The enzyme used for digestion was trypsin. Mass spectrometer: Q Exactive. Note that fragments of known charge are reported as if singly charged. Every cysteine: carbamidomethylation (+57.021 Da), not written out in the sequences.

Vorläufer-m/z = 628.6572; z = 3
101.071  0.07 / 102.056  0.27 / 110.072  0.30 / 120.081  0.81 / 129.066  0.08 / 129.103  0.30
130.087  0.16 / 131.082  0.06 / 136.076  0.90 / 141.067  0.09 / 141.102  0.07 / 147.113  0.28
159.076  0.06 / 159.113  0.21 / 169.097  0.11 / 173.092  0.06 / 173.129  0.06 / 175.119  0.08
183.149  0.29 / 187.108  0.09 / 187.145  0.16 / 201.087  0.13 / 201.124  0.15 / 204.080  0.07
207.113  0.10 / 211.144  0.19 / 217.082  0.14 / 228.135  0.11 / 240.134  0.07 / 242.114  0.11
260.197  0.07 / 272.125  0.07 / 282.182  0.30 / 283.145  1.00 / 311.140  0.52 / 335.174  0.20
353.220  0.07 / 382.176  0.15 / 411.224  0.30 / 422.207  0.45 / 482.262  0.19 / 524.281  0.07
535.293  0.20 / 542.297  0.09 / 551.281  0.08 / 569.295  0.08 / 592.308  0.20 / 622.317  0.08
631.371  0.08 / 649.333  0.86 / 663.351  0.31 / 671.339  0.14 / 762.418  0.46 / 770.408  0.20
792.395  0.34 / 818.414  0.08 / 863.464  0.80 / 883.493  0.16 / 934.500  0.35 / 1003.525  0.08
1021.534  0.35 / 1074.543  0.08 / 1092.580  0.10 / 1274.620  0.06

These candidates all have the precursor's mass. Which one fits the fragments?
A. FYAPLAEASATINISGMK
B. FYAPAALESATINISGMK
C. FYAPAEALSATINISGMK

Candidate A.

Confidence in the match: 99%
Peak assignments: immonium E = 102.056, immonium F = 120.081, y1-H2O = 129.103, y1-NH3 = 130.087, internal AS-CO = 131.082, immonium Y = 136.076, internal AS-H2O = 141.067, internal AP-CO = 141.102, y1 = 147.113, internal AS = 159.076, internal AP = 169.097, internal AT = 173.092, internal IS-CO = 173.129, internal PL-CO = 183.149, internal AE = 201.087, internal IS = 201.124, internal PL = 211.144, internal IN = 228.135, internal AEA = 272.125, internal APL = 282.182, a2 = 283.145, b2 = 311.140, y3 = 335.174, internal APLA = 353.220, b3 = 382.176, internal PLAE = 411.224, y4 = 422.207, internal PLAEA = 482.262, y5 = 535.293, internal PLAEAS = 569.295, b5 = 592.308, y6 = 649.333, b6 = 663.351, y7 = 762.418, b7 = 792.395, y8 = 863.464, y9 = 934.500, y10-H2O = 1003.525, y10 = 1021.534, y11 = 1092.580